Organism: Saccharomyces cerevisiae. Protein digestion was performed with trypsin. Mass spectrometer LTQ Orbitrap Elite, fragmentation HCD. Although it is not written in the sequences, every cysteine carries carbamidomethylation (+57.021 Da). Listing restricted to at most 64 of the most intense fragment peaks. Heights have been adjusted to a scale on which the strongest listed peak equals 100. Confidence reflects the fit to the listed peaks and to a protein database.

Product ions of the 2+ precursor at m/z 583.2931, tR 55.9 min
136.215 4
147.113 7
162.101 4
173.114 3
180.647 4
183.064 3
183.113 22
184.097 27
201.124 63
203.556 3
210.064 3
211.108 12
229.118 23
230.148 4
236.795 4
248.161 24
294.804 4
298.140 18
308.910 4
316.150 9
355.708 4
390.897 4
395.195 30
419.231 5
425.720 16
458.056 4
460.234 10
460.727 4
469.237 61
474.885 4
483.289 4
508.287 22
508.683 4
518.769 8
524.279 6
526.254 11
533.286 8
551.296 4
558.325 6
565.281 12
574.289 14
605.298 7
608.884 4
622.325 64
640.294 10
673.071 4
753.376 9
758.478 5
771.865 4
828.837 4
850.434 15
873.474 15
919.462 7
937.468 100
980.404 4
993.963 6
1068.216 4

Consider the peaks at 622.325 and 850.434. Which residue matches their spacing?
Measured gap 228.109 versus residue mass 228.111: a match to lysine (K) with succinylation.

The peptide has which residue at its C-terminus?
K (lysine).

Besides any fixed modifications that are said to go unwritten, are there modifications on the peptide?
Yes, it carries succinylation on K4 and oxidation on M7.

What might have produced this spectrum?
{"EVSK(succ)NLM(ox)TK": 0.99}

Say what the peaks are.
147.113 = y1; 201.124 = a2; 211.108 = b2-H2O; 229.118 = b2; 230.148 = y2-H2O; 248.161 = y2; 298.140 = b3-H2O; 316.150 = b3; 395.195 = y3; 425.720 = y6++; 460.234 = y7-H2O++; 460.727 = y7-NH3++; 469.237 = y7++; 518.769 = y8++; 526.254 = b4-H2O; 551.296 = parent-CH4SO++; 558.325 = y5-CH4SO; 574.289 = parent-H2O++; 605.298 = y5-NH3; 622.325 = y5; 640.294 = b5-H2O; 753.376 = b6-H2O; 850.434 = y6; 873.474 = y7-CH4SO; 919.462 = y7-H2O; 937.468 = y7

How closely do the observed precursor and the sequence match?
The theoretical m/z is 583.2921, which gives an error of +1.7 ppm.